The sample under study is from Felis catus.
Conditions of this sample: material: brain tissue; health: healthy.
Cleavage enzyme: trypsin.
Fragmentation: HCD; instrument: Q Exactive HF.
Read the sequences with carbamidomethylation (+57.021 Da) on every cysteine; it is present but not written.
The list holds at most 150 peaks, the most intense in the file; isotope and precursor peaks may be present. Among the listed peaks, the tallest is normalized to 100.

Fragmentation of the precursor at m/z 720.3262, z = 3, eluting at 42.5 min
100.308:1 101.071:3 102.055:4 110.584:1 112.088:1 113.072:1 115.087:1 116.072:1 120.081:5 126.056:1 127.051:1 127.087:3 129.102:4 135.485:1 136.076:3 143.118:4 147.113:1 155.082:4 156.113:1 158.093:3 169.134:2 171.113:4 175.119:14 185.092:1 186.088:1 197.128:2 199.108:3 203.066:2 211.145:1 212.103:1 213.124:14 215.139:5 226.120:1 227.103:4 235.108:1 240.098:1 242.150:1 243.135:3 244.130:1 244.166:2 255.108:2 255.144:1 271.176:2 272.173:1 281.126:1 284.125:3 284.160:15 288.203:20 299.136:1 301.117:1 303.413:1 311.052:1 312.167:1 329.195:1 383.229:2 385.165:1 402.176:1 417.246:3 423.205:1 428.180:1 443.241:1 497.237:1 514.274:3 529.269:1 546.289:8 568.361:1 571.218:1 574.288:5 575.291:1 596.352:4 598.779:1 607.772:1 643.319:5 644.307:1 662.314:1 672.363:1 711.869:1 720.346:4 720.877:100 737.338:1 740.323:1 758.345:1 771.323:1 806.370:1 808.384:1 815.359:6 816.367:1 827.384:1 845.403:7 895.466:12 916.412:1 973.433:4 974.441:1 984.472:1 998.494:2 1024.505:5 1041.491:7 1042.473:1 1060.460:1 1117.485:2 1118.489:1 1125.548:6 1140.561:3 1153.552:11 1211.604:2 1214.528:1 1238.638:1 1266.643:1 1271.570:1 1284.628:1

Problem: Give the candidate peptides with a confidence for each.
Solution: LEQGSFPEGPGSGTGDEANGPR
Confidence in the match: 99%
Runners-up: none

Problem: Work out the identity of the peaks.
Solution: 175.119 is y1+, 815.359 is y8+, 215.139 is a2+, 643.319 is y6+, 120.081 is Imm-F, 102.055 is Imm-E, 973.433 is y10+, 101.071 is Imm-Q, 243.135 is b2+, 284.125 is int. PEG, 514.274 is y5+, 158.093 is y1-NH3+, 1117.485 is y12+, 1060.460 is y11+, 112.088 is Imm-R-NH3, 974.441 is y10+ M+1, 443.241 is y4+, 758.345 is y7+, 916.412 is y9+, 644.307 is b6-H2O+, 329.195 is y3+, 816.367 is y8+ M+1, 1042.473 is b10+, 607.772 is y13++, 299.136 is int. GPGS, 312.167 is y3-NH3+, 740.323 is y7-H2O+, 272.173 is y2+, 212.103 is int. GPG, 598.779 is y13-H2O++, 662.314 is b6+, 1118.489 is y12+ M+1, 1214.528 is y13+, 1271.570 is y14+, 497.237 is b5-H2O+, 255.144 is y2-NH3+

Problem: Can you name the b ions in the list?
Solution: b2, b6 and b10.

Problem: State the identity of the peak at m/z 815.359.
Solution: m/z 815.359 is identified as y8+, representing the last 8 residues (GDEANGPR), charge 1+.

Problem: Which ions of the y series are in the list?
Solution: y1, y2, y3, y4, y5, y6, y7, y8, y9, y10, y11, y12, y13 and y14.

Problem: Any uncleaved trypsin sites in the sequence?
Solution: None present.